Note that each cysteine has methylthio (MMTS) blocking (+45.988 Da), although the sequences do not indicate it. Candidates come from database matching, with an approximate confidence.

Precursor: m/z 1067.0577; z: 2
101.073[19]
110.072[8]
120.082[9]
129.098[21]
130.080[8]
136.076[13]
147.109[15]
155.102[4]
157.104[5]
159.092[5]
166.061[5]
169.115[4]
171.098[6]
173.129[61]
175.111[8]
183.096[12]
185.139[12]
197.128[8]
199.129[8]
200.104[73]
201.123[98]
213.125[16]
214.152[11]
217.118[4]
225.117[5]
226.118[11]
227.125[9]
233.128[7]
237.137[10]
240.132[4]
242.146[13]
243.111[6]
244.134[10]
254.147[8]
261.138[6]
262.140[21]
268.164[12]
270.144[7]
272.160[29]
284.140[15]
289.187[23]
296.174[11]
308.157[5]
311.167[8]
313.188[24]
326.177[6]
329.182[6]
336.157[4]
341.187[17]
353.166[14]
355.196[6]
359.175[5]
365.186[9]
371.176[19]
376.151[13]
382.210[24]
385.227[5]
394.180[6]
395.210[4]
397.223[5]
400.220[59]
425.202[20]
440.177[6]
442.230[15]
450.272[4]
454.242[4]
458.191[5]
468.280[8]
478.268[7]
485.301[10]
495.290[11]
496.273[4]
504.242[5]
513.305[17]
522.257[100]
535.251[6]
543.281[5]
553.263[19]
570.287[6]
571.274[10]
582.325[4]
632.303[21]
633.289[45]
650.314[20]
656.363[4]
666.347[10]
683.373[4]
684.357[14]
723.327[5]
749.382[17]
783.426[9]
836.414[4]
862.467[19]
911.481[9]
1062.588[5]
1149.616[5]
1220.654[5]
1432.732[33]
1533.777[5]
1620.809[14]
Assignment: SIAQISTPDASSILVQPYDK (confidence 99%)
Formula: C94H153N23O33 | Calculated mass: 2132.1001 Da | Mass error: +0.3 ppm | Bonds covered: 15 of 19 | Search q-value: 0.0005 | Measured neutral mass: 2132.101 Da | Order not shown by the fragments: S1-I2, P8-D9, S12-I13, D19-K20
Fragment assignments: y2 at 262.140; y3 at 425.202; y4 at 522.257; y5 at 650.314; y6 at 749.382; y7 at 862.467; y9 at 1062.588; y10 at 1149.616; y11 at 1220.654; y13 at 1432.732; y14 at 1533.777; y15 at 1620.809; b2 at 201.123; b3 at 272.160; b4 at 400.220; b5 at 513.305; y4-H2O at 504.242; y5-H2O at 632.303; y5-NH3 at 633.289; b3-H2O at 254.147; b4-H2O at 382.210; b5-H2O at 495.290; b5-NH3 at 496.273; b6-H2O at 582.325; b7-H2O at 683.373; b7-NH3 at 684.357; a2 at 173.129; AQ internal at 200.104; QP internal at 226.118; IAQ internal at 313.188; QIS internal at 329.182; PYD internal at 376.151; PDASS internal at 458.191; PDASSI internal at 571.274; immonium Y at 136.076

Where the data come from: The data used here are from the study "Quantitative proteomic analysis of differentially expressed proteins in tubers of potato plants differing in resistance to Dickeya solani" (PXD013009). Sample organism: Solanum tuberosum. The study compares tuber proteomes of potato cultivars and diploid Solanum hybrid clones that are highly resistant or susceptible to the soft-rot bacterium Dickeya solani. Tubers were wounded and inoculated with bacteria, mock-inoculated with water, or left intact, and sampled 8 hours later for label-free proteomics. Sample details: material: tuber tissue. Proteolysis was carried out with trypsin. Recorded on Q Exactive.